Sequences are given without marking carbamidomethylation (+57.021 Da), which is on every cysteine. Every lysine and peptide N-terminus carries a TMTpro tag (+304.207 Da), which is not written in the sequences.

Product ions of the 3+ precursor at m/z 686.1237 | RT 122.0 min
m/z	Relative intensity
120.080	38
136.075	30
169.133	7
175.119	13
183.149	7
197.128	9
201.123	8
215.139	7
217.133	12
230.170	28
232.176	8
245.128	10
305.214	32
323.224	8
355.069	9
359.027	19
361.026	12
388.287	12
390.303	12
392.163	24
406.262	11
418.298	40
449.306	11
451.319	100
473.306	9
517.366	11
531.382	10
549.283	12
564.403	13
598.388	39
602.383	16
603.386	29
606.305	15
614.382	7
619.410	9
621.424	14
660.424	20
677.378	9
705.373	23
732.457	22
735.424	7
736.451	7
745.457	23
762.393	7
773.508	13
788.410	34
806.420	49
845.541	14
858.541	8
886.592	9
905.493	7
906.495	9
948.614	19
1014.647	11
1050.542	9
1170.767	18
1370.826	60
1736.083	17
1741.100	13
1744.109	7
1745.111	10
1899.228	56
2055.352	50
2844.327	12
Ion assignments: 451.319 (y1), 418.298 (b1), 305.214 (tag ion), 660.424 (b3), 1170.767 (y5), 773.508 (b4), 390.303 (a1), 531.382 (b2), 886.592 (b5)
Interpretation: ILEIISSLKK
Confidence: 95%
Runners-up: none
Theoretical neutral mass: 2055.3489 Da
Precursor error: +0.2 ppm
Matched intensity: 21%
Backbone bonds with an ion: 6 of 9
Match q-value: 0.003
Neutral mass: 2055.349 Da
Order taken from the database: S6-K9

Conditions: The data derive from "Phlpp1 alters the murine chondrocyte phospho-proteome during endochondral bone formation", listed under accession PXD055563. This sample is of Mus musculus origin. Proteins were proteolysed with trypsin. Acquired on Orbitrap Fusion Lumos.